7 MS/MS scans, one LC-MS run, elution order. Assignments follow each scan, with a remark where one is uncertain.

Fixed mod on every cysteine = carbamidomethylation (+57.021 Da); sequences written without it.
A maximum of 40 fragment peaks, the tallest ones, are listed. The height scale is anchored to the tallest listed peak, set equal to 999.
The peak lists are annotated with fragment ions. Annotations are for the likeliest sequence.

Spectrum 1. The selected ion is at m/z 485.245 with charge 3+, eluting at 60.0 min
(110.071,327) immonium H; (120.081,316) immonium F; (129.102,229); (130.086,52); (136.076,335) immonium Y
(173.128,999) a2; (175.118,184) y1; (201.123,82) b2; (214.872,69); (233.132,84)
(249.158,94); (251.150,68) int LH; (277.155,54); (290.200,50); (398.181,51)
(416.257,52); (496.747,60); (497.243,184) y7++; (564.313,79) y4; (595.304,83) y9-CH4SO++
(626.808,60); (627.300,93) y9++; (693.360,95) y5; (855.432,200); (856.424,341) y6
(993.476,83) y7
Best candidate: SLM[Oxidation]LHYEFLQ[Deamidated]R
ID confidence: probable, 85%
Other candidates: something unlisted (unlikely, 15%)
Modified residues: oxidation on M3 and deamidation on Q10
Formula: C66H100N16O19S
Backbone bonds with an ion: 6 of 10
Order not shown by the fragments: S1-L2, M3-L4, F8-Q10

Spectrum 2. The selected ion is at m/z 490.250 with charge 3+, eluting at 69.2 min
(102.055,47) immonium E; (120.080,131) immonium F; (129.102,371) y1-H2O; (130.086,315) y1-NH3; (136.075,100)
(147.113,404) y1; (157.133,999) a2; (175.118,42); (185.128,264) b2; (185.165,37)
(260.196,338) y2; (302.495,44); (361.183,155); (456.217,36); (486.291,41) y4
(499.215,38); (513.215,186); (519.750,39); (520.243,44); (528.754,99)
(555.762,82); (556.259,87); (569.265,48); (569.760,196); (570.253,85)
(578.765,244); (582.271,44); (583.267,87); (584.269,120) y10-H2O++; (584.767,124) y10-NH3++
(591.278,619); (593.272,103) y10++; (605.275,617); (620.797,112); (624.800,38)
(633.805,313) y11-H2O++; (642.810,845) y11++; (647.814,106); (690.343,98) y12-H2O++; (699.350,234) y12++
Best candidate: ALVEQGFTVPEIK and a calcium ion in place of two protons (+37.947 Da), position not fixed by the fragments
ID confidence: probable, 90%
Other candidates: none close

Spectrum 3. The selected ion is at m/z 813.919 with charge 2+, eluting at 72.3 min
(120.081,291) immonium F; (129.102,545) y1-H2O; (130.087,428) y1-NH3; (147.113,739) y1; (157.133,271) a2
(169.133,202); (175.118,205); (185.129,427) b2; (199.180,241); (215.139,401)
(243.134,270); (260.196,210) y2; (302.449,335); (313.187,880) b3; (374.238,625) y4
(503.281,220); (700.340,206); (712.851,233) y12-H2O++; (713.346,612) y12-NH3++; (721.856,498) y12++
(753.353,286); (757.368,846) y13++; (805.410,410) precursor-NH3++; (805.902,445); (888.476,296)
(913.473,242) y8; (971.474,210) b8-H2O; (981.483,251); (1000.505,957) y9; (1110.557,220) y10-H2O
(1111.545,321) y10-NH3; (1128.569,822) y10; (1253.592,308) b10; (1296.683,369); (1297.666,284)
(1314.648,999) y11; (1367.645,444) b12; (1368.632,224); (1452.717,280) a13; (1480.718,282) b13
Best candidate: IAQWQSFQLEGGLK, carrying a sodium ion in place of a proton (+21.982 Da) at an undetermined site
ID confidence: probable, 90%
Other candidates: none close

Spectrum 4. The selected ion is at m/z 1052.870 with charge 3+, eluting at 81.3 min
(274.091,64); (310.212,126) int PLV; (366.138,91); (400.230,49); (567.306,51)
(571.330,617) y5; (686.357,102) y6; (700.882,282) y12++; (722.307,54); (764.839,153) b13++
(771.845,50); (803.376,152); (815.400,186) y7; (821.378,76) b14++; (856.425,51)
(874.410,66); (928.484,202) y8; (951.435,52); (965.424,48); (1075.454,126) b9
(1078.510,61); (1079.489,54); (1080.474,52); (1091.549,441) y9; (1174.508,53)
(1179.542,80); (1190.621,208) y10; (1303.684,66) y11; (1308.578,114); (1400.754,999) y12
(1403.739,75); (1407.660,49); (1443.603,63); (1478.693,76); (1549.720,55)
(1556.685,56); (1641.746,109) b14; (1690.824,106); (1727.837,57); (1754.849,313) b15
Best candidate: VVSM[Oxidation]DENFHPLNELIPLVYIQ[Deamidated]DPKGNR picked at isotope +2
ID confidence: probable, 90%
Other candidates: none close
Modified residues: oxidation on M4 and deamidation on Q21
Formula: C141H220N36O44S
Backbone bonds with an ion: 11 of 26
Order not shown by the fragments: V1-H9, P10-E13, P23-R27

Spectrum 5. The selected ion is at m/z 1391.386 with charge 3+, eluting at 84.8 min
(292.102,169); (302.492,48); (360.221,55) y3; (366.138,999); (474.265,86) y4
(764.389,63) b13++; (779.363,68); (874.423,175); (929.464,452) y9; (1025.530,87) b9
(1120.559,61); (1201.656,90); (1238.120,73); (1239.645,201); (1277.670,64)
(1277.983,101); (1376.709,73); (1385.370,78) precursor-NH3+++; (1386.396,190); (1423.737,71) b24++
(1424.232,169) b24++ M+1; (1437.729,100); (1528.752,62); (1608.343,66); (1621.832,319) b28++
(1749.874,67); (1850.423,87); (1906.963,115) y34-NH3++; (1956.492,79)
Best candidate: ILDDLSPRDQFNLIVFSTEATQWRPSLVPASAENVNK picked at isotope +1
ID confidence: possible, 55%
Other candidates: something unlisted (possible, 45%)

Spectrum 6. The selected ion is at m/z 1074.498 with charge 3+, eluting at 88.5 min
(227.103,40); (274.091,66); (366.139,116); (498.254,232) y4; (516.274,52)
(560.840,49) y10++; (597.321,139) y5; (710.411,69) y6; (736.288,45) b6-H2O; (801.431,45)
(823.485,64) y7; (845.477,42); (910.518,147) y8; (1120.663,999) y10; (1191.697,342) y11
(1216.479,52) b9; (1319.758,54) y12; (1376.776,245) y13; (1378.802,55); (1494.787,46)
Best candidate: EYAN[Deamidated]QFM[Oxidation]WEYSTNYGQAPLSLLVSYTK picked at isotope +1
ID confidence: possible, 55%
Other candidates: EYANQFM[Oxidation]WEYSTN[Deamidated]YGQAPLSLLVSYTK picked at isotope +1 (unlikely, 15%); EYANQ[Deamidated]FM[Oxidation]WEYSTN[Deamidated]YGQAPLSLLVSYTK (unlikely, 5%); EYAN[Deamidated]QFM[Oxidation]WEYSTN[Deamidated]YGQAPLSLLVSYTK (unlikely, 5%); something unlisted (unlikely, 20%)

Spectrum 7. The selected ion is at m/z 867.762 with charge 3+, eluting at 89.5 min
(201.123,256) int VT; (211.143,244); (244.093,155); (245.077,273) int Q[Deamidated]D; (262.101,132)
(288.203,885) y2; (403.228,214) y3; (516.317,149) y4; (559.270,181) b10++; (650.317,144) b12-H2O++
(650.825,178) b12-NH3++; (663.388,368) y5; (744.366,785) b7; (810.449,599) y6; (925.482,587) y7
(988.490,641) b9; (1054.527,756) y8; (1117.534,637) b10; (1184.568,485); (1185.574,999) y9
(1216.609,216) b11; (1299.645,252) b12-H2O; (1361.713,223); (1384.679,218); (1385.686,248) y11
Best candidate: KGICVADPFEVTVMQ[Deamidated]DFFIDLR
ID confidence: confident, 99%
Other candidates: none close
Modified residues: deamidation on Q15
Formula: C118H181N27O35S2
Backbone bonds with an ion: 12 of 21
Order not shown by the fragments: K1-D7, P8-F9, T12-V13, L21-R22

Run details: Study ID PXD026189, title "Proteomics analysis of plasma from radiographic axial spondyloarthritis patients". The sample is from Homo sapiens. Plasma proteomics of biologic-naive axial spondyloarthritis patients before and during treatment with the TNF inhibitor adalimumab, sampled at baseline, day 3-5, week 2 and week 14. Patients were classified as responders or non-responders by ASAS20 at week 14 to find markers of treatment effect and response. Recorded for this sample: material: depleted plasma; time: baseline; treatment: none (pre-treatment); clinical group: axial spondyloarthritis, non-responder. Proteolysis: trypsin. Instrument for these spectra: Q Exactive HF.